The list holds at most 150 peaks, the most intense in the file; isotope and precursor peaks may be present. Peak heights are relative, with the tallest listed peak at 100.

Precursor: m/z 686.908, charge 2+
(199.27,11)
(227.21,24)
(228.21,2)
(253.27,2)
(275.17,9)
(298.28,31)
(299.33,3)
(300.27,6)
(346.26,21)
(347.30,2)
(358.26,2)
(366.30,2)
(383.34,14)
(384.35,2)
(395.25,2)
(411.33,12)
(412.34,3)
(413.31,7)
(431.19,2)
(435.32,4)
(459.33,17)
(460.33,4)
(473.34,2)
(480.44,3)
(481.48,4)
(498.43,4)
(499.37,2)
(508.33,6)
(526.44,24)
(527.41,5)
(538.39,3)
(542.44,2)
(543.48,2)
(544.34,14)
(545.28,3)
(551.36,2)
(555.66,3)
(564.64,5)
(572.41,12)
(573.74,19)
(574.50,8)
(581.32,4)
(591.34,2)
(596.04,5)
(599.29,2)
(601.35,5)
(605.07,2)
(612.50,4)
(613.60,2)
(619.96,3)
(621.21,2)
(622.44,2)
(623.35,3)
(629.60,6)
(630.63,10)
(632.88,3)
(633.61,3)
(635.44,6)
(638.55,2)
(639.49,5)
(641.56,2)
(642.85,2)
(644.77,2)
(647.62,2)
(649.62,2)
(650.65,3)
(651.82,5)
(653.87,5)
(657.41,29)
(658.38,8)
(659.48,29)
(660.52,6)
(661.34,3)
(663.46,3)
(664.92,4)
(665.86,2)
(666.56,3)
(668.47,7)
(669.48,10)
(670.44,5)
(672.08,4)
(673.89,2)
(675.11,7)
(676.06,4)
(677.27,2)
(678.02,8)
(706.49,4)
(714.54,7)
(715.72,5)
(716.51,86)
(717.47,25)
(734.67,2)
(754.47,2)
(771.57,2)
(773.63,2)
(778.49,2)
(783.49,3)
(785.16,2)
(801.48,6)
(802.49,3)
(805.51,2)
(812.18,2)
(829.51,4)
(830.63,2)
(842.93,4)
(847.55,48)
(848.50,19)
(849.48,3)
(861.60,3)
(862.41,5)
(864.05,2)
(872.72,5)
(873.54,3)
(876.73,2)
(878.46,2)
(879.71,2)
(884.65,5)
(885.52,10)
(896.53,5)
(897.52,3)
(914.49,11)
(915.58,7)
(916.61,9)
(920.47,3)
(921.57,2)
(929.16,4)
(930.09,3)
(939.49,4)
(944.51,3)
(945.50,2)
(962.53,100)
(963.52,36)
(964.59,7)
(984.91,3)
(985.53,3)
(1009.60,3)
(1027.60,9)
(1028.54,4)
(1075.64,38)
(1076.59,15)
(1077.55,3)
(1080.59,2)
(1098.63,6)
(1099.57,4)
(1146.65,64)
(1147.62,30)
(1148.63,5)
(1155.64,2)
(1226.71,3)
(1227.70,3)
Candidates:
  LLALDMGSLIAGAK, probability 0.99
Cleavages seen: 12 of 13 | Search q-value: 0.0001 | Measured neutral mass: 1371.801 Da | Order not fixed by the main ion series: G12-A13
Assigned peaks:
  199.27 a2+
  227.21 b2+
  275.17 y3+
  298.28 b3+
  346.26 y4+
  383.34 a4+
  411.33 b4+
  412.34 b4+ 13C
  459.33 y5+
  460.33 y5+ 13C
  498.43 a5+
  508.33 b5-H2O+
  526.44 b5+
  527.41 b5+ 13C
  572.41 y6+
  573.74 y12++
  630.63 y13++
  639.49 b6-H2O+
  657.41 b6+
  658.38 b6+ 13C
  659.48 y7+
  660.52 y7+ 13C
  678.02 parent-H2O++
  716.51 y8+
  717.47 y8+ 13C
  783.49 b8-H2O+
  801.48 b8+
  802.49 b8+ 13C
  829.51 y9-H2O+
  830.63 y9-H2O+ 13C
  847.55 y9+
  848.50 y9+ 13C
  896.53 b9-H2O+
  897.52 b9-H2O+ 13C
  914.49 b9+
  915.58 b9+ 13C
  944.51 y10-H2O+
  962.53 y10+
  963.52 y10+ 13C
  1009.60 b10-H2O+
  1027.60 b10+
  1028.54 b10+ 13C
  1075.64 y11+
  1076.59 y11+ 13C
  1098.63 b11+
  1099.57 b11+ 13C
  1146.65 y12+
  1147.62 y12+ 13C
  1226.71 b13+
  1227.70 b13+ 13C

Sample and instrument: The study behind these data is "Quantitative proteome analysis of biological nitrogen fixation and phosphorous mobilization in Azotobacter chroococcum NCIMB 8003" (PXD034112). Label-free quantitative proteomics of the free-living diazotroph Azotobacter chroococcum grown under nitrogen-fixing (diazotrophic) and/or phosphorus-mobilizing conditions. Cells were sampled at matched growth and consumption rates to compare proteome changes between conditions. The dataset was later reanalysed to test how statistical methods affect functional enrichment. Peptides were generated by digestion with trypsin. MS instrument: Orbitrap Fusion | fragmentation: CID. Expect fragment mass errors of up to 0.5 m/z.